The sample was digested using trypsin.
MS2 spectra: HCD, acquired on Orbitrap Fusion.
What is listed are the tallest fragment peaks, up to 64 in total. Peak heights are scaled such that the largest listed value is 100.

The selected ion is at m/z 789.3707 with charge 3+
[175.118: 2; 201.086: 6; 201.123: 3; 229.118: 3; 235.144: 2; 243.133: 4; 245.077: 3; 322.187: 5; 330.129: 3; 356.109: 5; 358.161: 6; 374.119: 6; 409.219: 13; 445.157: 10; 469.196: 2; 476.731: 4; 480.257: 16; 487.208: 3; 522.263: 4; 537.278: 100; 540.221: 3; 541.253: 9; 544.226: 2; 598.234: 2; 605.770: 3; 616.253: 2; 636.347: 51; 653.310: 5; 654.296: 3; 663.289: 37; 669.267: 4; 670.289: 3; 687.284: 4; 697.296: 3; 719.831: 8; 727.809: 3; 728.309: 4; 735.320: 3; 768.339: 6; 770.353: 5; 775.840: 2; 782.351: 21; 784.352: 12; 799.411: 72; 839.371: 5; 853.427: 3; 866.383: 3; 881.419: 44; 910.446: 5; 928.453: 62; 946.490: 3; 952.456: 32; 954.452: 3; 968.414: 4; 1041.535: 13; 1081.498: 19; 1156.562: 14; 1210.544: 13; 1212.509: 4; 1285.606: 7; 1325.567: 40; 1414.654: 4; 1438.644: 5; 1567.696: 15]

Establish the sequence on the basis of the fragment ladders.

Charge 3+ and m/z 789.3707 put the neutral mass of the precursor at 2365.090 Da.

y ions: C-terminus first, starting mass water plus a proton (19.018):
y1 175.118: +156.100 = R
y2 322.187: +147.069 = F
y3 409.219: +87.032 = S
y4 480.257: +71.038 = A
y5 537.278: +57.021 = G
y6 636.347: +99.069 = V
y7 799.411: +163.064 = Y
y8 928.453: +129.042 = E
y9 1041.535: +113.082 = L/I
y10 1156.562: +115.027 = D
y11 1285.606: +129.044 = E
y12 1414.654: +129.048 = E
Going from the last y ion to the whole peptide (MH+): 951.44 = an unassigned stretch

The b series is read from the N-terminus and starts from a proton (1.007):
b ion 522.263: +521.256 = an unassigned stretch
b ion 653.310: +131.047 = M
b ion 782.351: +129.041 = E
b ion 881.419: +99.068 = V
b ion 952.456: +71.037 = A
b ion 1081.498: +129.042 = E
b ion 1210.544: +129.046 = E
b ion 1325.567: +115.023 = D
b ion 1438.644: +113.077 = L/I
b ion 1567.696: +129.052 = E

So far the sequence reads <521.256>MEVAEEDLEYVGASFR, with masses in place of the unread parts. Mass does not tell L from I, so L stands for either.

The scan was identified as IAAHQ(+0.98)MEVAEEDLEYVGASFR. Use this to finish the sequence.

521.256 = IAAHQ(+0.98) (calculated 521.260)
Calculated mass 2365.090 Da; observed 2365.090 Da.

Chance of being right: 0.90
Matched peaks: 175.12 (y1), 201.09 (int(AE)), 201.12 (int(EV-CO)), 229.12 (int(EV)), 243.13 (int(LE)), 245.08 (int(ED)), 322.19 (y2), 330.13 (int(AEE)), 356.11 (int(EED-H2O)), 358.16 (int(EDL)), 374.12 (int(EED)), 409.22 (y3), 445.16 (int(AEED)), 476.73 (b9^2), 480.26 (y4), 522.26 (b5), 537.28 (y5), 541.25 (b10^2), 605.77 (b11^2), 636.35 (y6), 653.31 (b6), 663.29 (b12^2), 719.83 (b13^2), 775.84 (b14-NH3^2), 782.35 (b7), 784.35 (b14^2), 799.41 (y7), 853.43 (a8), 881.42 (b8), 910.45 (y8-H2O), 928.45 (y8), 952.46 (b9), 1041.54 (y9), 1081.50 (b10), 1156.56 (y10), 1210.54 (b11), 1285.61 (y11), 1325.57 (b12), 1414.65 (y12), 1438.64 (b13), 1567.70 (b14)